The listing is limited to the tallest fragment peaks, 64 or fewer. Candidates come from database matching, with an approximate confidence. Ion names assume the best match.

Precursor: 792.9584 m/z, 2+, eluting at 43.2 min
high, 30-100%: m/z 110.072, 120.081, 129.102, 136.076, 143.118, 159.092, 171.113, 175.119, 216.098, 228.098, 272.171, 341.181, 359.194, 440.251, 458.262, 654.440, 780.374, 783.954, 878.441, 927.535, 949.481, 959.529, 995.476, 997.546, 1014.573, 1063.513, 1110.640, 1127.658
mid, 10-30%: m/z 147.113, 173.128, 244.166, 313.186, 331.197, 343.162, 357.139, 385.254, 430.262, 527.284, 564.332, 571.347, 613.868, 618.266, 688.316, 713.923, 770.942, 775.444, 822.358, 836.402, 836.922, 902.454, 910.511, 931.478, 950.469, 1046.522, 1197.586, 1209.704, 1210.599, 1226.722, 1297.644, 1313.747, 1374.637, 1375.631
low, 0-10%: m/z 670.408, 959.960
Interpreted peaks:
m/z 175.12: y(1)+
m/z 228.10: b(3)-H2O+
m/z 272.17: y(2)+
m/z 331.20: a(4)+
m/z 341.18: b(4)-H2O+
m/z 359.19: b(4)+
m/z 440.25: b(5)-H2O+
m/z 458.26: b(5)+
m/z 564.33: y(10)++
m/z 571.35: b(6)+
m/z 613.87: y(11)++
m/z 654.44: y(5)+
m/z 670.41: y(12)++
m/z 713.92: y(13)++
m/z 783.95: precursor-H2O++
m/z 910.51: y(8)-NH3+
m/z 927.54: y(8)+
m/z 931.48: b(10)+
m/z 997.55: y(9)-NH3+
m/z 1014.57: y(9)+
m/z 1110.64: y(10)-NH3+
m/z 1127.66: y(10)+
m/z 1209.70: y(11)-NH3+
m/z 1226.72: y(11)+
m/z 1313.75: b(13)+
Best hit: ASSIVISGTDIIRPR (confidence 99%)
Chemical formula: C68H121N21O22
Calculated monoisotopic mass: 1583.8995 Da
Explained intensity: 50%
Cleavages seen: 9 of 14
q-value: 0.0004
Neutral mass: 1583.902 Da

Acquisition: Recorded for this sample: organism: Frankia alni; strain: ACN14a. Digest: trypsin. Data acquired on Q Exactive HF.